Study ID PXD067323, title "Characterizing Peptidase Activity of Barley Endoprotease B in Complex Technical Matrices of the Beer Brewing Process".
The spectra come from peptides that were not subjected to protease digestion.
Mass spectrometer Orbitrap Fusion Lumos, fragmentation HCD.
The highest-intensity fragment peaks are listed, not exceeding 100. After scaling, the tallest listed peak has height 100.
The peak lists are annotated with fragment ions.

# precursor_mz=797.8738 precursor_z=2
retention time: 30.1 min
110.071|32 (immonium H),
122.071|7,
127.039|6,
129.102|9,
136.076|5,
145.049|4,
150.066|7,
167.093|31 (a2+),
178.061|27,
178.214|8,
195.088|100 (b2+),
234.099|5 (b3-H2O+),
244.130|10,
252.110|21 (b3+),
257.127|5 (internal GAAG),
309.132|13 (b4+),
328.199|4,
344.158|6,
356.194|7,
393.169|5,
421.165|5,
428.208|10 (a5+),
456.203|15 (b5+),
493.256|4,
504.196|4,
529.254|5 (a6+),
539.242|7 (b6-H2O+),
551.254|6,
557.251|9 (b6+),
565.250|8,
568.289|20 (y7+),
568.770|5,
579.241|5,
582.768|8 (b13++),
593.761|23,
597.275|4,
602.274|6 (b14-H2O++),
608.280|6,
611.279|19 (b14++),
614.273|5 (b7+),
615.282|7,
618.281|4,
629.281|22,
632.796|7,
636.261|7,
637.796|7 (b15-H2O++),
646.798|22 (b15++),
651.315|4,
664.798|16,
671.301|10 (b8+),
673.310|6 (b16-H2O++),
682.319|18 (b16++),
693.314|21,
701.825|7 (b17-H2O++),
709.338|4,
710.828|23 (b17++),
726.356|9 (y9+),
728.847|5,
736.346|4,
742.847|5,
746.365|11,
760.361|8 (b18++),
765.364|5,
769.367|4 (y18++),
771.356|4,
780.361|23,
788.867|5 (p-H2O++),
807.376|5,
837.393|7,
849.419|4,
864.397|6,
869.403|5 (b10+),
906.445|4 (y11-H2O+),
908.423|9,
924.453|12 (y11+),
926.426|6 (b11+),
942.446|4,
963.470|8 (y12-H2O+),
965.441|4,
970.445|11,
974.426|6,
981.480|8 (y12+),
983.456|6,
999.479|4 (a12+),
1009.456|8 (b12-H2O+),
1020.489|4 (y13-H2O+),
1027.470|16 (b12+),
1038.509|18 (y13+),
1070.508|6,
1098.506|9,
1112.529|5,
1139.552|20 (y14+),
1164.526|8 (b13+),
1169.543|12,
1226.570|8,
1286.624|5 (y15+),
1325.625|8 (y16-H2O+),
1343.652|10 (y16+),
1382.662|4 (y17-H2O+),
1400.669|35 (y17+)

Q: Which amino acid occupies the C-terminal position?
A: Glycine, i.e. G.

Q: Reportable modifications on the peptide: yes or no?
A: No, none to report.

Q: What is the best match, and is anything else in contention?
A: GHGGFTGGPTGTHGAAGVG, 99%

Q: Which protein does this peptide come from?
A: Predicted protein (LOC123452065, F2D383, Hordeum vulgare), residues 23 to 41 (shared; other genes: 1).

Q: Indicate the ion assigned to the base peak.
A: At m/z 195.088: b2+, corresponding to the first 2 residues (GH), charge 1+.

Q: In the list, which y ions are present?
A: y7, y9, y11, y12, y13, y14, y15, y16, y17 and y18.